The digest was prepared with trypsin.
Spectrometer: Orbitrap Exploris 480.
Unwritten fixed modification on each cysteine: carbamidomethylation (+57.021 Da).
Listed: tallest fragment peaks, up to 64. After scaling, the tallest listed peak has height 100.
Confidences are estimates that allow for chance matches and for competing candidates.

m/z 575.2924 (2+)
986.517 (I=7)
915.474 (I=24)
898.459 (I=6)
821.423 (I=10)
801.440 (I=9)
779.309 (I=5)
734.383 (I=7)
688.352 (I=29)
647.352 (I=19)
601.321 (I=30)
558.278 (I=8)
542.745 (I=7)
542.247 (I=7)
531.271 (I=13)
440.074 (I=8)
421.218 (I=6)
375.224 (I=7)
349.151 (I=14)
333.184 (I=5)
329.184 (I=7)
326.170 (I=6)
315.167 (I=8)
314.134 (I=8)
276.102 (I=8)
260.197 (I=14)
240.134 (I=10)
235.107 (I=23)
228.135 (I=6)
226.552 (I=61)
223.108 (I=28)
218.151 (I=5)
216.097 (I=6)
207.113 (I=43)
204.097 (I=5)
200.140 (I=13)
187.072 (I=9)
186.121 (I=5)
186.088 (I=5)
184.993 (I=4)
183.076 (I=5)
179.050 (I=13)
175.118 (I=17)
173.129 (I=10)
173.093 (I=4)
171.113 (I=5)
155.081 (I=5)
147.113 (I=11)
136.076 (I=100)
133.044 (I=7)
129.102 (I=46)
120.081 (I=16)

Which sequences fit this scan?
YANISPEVEK [secure, 99%]

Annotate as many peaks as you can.
Imm-Y 136.076, y1-H2O 129.102, a2 207.113, y5 601.321, y6 688.352, y8 915.474, b2 235.107, b3 349.151, int NI-CO 200.140, y1 147.113, y7 801.440, int NIS 315.167, int SPE 314.134, y3 375.224, y9 986.517, int NI 228.135, y8-NH3 898.459, int PEV 326.170, int AN 186.088

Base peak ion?
m/z 136.076 is due to Imm-Y, that is, the immonium ion of tyrosine.

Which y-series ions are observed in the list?
y1, y3, y5, y6, y7, y8 and y9.

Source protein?
Adenylosuccinate lyase (CBS1_07500, A0ABX5QSZ3), residues 187 to 196.

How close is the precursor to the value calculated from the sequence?
The deviation from the calculated m/z of 575.2930 is -1.0 ppm.